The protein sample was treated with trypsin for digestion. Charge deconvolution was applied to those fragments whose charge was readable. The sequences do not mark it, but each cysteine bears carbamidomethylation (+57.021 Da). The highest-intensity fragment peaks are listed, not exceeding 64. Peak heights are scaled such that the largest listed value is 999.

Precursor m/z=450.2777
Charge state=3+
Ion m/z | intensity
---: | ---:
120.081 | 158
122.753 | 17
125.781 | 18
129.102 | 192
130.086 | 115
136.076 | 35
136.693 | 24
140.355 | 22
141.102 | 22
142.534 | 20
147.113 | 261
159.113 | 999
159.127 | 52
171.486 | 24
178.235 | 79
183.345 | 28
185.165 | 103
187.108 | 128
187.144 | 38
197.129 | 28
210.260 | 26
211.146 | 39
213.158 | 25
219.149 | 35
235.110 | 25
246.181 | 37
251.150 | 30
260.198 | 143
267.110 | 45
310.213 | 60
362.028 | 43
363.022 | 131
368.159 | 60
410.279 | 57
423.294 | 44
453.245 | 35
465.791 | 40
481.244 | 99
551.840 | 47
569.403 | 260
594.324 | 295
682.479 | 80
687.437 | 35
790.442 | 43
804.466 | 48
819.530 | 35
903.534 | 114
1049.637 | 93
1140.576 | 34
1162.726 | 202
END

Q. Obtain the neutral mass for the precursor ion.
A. From (m/z − 1.00728) × 3 we get 1347.811 Da.

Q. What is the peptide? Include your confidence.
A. SVLTEHLPIVIK
Confidence: firm, 99%

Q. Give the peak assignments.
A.
- 129.10: y1-H2O
- 130.09: y1-NH3
- 147.11: y1
- 159.11: a2
- 187.11: b2
- 211.15: int(LP)
- 251.15: int(HL)
- 260.20: y2
- 267.11: int(EH)
- 310.21: int(PIV)
- 368.16: int(TEH)
- 410.28: y7^2+
- 423.29: int(LPIV)
- 465.79: y8-H2O^2+
- 481.24: int(LTEH)
- 569.40: y5
- 1049.64: y9
- 1162.73: y10

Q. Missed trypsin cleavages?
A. No missed sites.

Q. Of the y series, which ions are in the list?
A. y1, y2, y5, y7, y9 and y10.

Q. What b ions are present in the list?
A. b2.